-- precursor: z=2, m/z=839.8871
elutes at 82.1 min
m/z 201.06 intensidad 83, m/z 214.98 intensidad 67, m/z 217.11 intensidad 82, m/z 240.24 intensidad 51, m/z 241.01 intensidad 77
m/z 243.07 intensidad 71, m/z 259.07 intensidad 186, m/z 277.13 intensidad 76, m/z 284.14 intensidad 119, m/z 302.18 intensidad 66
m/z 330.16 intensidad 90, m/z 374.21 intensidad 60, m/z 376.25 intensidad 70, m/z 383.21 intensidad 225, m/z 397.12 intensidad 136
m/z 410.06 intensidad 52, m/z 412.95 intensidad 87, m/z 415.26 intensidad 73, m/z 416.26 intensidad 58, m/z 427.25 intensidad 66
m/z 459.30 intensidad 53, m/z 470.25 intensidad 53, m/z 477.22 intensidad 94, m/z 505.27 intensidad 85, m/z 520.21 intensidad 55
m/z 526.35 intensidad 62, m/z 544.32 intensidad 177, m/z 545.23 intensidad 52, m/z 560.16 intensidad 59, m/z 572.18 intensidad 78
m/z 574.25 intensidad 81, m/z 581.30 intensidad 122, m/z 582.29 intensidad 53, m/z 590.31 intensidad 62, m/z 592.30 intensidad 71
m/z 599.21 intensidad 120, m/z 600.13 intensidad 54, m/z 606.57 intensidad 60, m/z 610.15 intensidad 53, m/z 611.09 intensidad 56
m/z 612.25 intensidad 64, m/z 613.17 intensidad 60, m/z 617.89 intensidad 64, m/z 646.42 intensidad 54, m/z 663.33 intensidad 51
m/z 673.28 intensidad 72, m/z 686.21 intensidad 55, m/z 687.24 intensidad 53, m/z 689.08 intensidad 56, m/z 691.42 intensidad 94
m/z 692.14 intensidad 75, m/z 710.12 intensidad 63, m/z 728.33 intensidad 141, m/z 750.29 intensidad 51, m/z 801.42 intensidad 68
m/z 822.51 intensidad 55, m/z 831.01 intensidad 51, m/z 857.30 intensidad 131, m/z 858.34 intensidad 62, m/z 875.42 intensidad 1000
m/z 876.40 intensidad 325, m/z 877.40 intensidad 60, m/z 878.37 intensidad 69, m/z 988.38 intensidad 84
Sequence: DVSLEFIPGLDSEEE
Estimated probability: 99%
Close rivals: none close
Theoretical neutral mass: 1677.7621 Da
Share of listed intensity explained: 46%
Cleavages seen: 6 of 14
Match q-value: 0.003
Neutral mass: 1677.760 Da
Termini: one end was not made by the enzyme
Order taken from the database: D1-S3, P8-E13
Fragment ions:
ion	m/z
y2	277.13
y8	875.42
y9	988.38
b3	302.18
b4	415.26
b5	544.32
b6	691.42
y2-H2O	259.07
y5-H2O	590.31
y8-H2O	857.30
b3-H2O	284.14
b4-H2O	397.12
b5-H2O	526.35
b6-H2O	673.28
a6	663.33
b5 iso1	545.23
y8-H2O iso1	858.34
y8 iso1	876.40

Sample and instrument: Taxon: Arabidopsis thaliana. Conditions of this sample: genotype: DCS5 overexpression (YFP tag); treatment: immunoprecipitation bait DCS5 (YFP tag). Digested with trypsin. Setup: Orbitrap Fusion, HCD. MS2 resolution: low (0.5 m/z tolerance).